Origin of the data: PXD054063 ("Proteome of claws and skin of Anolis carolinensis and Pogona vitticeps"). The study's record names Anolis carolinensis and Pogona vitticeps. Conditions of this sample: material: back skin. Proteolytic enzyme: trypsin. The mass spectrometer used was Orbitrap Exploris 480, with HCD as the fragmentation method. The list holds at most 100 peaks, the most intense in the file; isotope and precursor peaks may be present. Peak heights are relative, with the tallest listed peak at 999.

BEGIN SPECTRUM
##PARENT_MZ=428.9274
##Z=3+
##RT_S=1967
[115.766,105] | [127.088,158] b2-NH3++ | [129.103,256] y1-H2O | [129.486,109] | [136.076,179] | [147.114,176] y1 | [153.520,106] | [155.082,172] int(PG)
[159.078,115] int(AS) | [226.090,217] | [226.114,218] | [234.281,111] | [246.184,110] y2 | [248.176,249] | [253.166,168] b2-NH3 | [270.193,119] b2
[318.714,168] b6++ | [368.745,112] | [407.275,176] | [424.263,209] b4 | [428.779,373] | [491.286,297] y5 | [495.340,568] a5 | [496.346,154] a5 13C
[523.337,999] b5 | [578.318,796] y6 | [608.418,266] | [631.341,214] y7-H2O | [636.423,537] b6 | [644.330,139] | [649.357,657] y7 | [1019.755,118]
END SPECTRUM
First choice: LRPGVLASGSTVK
Confidence in the match: 99%
Chemical formula: C56H101N17O17
Calculated monoisotopic mass: 1283.7561 Da
Precursor mass error: +3.3 ppm
Backbone bonds with an ion: 8 of 12
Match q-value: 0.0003
Residues the ladder does not order: L1-R2, P3-G4, G9-T11